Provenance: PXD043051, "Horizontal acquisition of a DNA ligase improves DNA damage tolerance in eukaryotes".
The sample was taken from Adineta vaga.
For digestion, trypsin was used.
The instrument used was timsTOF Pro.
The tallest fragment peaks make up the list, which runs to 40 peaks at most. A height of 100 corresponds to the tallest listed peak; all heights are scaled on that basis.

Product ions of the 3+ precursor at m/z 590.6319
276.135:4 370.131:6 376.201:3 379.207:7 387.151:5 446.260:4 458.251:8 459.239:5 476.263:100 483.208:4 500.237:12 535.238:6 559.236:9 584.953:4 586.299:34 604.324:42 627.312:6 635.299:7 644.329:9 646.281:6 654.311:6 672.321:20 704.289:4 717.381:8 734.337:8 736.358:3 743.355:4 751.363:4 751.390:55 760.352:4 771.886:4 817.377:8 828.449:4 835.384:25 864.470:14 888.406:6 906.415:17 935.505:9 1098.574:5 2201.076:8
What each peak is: 276.135 is internal FQ, 376.201 is y6++, 379.207 is y3+, 387.151 is internal QEE, 458.251 is y4-H2O+, 459.239 is y4-NH3+, 476.263 is y4+, 500.237 is internal QEEI, 535.238 is internal EEIY, 559.236 is b5+, 584.953 is precursor-NH3+++, 604.324 is y5+, 644.329 is a6+, 654.311 is b6-H2O+, 672.321 is b6+, 751.390 is y6+, 817.377 is b7-H2O+, 835.384 is b7+, 864.470 is y7+, 888.406 is b8-H2O+, 906.415 is b8+, 935.505 is y8+, 1098.574 is y9+
First choice: ATQEEIYALFQPFGR (prob. 0.99)
Molecular formula: C82H120N20O24
Monoisotopic mass: 1768.8784 Da
Intensity explained: 76%
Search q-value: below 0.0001
Precursor neutral mass: 1768.874 Da